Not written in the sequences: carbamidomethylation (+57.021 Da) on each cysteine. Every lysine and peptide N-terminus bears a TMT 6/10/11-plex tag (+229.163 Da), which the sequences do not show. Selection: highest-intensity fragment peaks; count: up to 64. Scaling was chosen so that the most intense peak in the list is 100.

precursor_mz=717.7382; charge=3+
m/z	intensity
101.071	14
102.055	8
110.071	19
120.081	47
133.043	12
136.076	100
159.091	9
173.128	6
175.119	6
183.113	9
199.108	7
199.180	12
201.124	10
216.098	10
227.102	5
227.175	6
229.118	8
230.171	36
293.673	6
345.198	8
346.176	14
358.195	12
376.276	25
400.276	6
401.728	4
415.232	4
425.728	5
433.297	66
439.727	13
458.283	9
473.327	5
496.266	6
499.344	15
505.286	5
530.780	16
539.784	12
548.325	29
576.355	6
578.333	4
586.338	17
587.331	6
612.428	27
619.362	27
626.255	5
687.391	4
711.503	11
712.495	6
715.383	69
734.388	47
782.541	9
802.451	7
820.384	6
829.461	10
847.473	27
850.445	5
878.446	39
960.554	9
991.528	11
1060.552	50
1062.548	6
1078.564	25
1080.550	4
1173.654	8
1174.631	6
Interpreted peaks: y1 +K 376.276; y2 +G 433.297; y3 +D 548.325; y4 +A 619.362; y5 +D 734.388; y6 +I 847.473; y7 +L 960.554; b1 +D 345.198; b2 +I 458.283; b3 +Q 586.338; b4 +E 715.383; b5 +Y 878.446; b6 +L 991.528; b7 +S 1078.564; y6-H2O 829.461; y6-H2O++ 415.232; b7-H2O 1060.552; a4 687.391; a5 850.445; int(LS-CO) 173.128; int(LS-H2O) 183.113; int(IL-CO) 199.180; int(LS) 201.124; int(IL) 227.175; int(ID) 229.118; imm Q 101.071; imm E 102.055; imm Y 136.076; cleaved tag 230.171
Top hit: DIQEYLSILIDADGK
Match probability: 99%
PTMs: only the fixed ones; Molecular formula: C91[13C]8H161N19[15N]2O31; Calculated monoisotopic mass: 2150.1876 Da; Share of listed intensity explained: 67%; Cleavages seen: 14 of 14; From protein: Apolipoprotein B (APOB, A0A8I3S4D1); Organism: Canis lupus; Order not shown by the fragments: none

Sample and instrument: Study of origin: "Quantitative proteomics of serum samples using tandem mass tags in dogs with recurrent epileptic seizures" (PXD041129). Derived from Canis lupus. Serum proteins reduced, alkylated, acetone precipitated, trypsin digested, TMT six-plex labeled, combined with internal standard pool; nanoLC C18 120 min gradient, Q Exactive Plus DDA Top8. Experimental condition: material: serum. Digestion: trypsin.